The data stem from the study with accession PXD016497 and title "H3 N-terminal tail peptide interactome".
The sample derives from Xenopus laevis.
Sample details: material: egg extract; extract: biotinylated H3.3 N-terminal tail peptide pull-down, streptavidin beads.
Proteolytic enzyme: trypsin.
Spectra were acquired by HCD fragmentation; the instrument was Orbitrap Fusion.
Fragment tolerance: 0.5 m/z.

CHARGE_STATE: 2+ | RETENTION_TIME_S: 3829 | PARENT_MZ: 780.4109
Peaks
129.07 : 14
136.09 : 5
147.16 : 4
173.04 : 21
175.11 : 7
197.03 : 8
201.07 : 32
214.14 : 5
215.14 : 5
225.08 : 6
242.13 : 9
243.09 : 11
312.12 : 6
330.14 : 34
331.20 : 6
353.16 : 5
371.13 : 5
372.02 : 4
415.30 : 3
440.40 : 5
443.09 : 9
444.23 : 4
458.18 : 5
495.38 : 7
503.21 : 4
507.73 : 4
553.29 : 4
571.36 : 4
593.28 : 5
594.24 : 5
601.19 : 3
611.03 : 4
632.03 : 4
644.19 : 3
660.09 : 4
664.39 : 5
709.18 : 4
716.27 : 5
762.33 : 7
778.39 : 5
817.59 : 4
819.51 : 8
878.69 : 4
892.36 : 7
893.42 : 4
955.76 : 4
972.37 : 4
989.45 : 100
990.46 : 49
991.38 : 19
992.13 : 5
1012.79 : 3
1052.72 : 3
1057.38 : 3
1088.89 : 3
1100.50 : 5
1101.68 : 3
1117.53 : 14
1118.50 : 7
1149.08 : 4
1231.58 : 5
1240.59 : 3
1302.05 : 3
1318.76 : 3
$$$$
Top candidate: SLELQPNNASAFLR
Assignment confidence: very high
Could also be: none
Formula: C68H110N20O22 | Calculated mass: 1558.8104 Da | Explained intensity: 61% | Bonds covered: 9 of 13 | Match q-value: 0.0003 | Order taken from the database: S1-L2, S10-L13
Marked peaks: a2 = 173.04, y1 = 175.11, b2 = 201.07, b3-H2O = 312.12, b3 = 330.14, a4 = 415.30, b4 = 443.09, y9²⁺ = 495.38, b5-H2O = 553.29, b5 = 571.36, y5 = 593.28, y6 = 664.39, y7 = 778.39, y8 = 892.36, y8 13C = 893.42, y9-NH3 = 972.37, y9 = 989.45, y9 13C = 990.46, y10-NH3 = 1100.50, y10-NH3 13C = 1101.68, y10 = 1117.53, y10 13C = 1118.50